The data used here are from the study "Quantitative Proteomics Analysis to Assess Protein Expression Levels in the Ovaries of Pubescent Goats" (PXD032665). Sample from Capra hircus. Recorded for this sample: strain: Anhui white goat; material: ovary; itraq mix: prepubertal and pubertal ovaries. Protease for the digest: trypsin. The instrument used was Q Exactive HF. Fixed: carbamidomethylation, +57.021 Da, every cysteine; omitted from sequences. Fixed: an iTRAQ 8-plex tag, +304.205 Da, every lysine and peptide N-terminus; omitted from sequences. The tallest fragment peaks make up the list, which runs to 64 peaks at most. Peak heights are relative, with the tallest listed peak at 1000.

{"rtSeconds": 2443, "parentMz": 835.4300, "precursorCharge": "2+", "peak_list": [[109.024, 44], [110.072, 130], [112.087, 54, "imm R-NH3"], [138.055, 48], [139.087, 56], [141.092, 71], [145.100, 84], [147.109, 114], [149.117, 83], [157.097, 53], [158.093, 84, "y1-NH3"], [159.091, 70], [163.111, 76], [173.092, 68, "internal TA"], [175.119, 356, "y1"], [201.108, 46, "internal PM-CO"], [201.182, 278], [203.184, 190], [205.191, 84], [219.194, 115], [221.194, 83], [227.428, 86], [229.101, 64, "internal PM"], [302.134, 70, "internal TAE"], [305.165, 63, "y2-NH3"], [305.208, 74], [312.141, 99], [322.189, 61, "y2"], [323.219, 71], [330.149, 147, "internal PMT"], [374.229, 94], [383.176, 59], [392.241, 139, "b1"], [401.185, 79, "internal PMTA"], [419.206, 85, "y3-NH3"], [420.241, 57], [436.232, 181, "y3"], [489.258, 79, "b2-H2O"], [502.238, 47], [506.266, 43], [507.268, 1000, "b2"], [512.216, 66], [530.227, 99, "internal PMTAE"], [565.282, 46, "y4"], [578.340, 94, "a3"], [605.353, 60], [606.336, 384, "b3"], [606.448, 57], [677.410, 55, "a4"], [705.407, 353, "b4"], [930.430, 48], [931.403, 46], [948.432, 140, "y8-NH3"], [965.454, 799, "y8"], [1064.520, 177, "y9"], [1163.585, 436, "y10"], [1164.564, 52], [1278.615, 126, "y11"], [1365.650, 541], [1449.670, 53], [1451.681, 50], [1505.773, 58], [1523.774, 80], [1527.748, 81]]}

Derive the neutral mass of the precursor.
The value is 1668.845 Da, the product of (m/z − 1.00728) and 2.

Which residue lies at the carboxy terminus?
It is arginine (R).

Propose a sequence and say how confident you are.
SDVVPMTAENFR
Conf.: 0.99
Next best: none found

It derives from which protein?
Peptidyl-prolyl cis-trans isomerase (A0A8C2QPY8), residues 162 to 173 (not unique: other genes encoding it, 1).

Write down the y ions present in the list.
y1, y2, y3, y4, y8, y9, y10 and y11.

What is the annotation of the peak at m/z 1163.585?
m/z 1163.585: y10, the last 10 residues (VVPMTAENFR), charge 1+.

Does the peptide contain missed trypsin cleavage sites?
No site was missed.